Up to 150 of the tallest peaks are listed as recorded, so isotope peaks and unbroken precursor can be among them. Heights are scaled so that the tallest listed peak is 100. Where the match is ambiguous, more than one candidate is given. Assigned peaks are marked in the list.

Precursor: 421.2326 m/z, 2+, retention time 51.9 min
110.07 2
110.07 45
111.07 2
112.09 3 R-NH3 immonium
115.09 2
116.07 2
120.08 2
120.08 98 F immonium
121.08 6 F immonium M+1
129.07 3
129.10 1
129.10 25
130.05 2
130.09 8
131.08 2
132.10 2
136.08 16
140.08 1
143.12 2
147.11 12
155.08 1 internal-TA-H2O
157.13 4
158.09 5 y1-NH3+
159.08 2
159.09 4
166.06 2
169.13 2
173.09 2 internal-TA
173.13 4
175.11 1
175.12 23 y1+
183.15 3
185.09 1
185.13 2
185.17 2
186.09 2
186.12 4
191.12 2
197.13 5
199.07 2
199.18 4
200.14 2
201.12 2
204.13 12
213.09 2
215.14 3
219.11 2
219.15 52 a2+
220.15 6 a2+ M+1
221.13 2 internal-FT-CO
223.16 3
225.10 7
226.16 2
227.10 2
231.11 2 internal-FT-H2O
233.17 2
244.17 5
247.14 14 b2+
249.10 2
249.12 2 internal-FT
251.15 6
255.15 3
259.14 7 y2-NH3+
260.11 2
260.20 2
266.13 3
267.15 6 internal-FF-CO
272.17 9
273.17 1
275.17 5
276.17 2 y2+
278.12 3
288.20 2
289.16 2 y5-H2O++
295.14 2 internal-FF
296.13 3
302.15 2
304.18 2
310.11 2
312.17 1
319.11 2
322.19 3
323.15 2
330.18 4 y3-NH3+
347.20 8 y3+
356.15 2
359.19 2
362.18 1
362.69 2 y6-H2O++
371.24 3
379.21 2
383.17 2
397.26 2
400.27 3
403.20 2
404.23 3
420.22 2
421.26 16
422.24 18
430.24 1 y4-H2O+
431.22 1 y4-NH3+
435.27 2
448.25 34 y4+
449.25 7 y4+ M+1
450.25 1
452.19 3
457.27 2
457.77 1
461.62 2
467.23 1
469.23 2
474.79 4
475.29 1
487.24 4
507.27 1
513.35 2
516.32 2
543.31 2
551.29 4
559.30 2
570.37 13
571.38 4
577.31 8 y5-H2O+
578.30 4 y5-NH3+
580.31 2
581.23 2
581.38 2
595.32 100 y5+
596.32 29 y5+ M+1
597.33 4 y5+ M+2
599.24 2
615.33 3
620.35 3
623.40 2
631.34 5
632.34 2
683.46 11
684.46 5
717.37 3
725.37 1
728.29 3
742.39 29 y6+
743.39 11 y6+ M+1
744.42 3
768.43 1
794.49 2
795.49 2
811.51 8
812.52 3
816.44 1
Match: VFFTATR [0.99]
Mods: none
Chemical formula: C40H60N10O10
Monoisotopic mass: 840.4494 Da
Share of listed intensity explained: 51%
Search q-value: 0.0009
Protein match: Methyltransferase domain-containing protein (GQ588_08730, A0A857DJ16)
Residues: 251-257
Taxon: Dehalobacter restrictus
Precursor neutral mass: 840.451 Da
Looks chimeric with: YGNIVHLYER (3+), giving 467.23 (y3+); 580.31 (y4+); 717.37 (y5+); 816.44 (y6+)

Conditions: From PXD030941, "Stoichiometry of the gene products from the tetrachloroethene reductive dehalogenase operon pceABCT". Species of origin: Dehalobacter restrictus. Proteolysis was carried out with trypsin. Peptides were fragmented with HCD and the spectra were recorded on Orbitrap Exploris 480.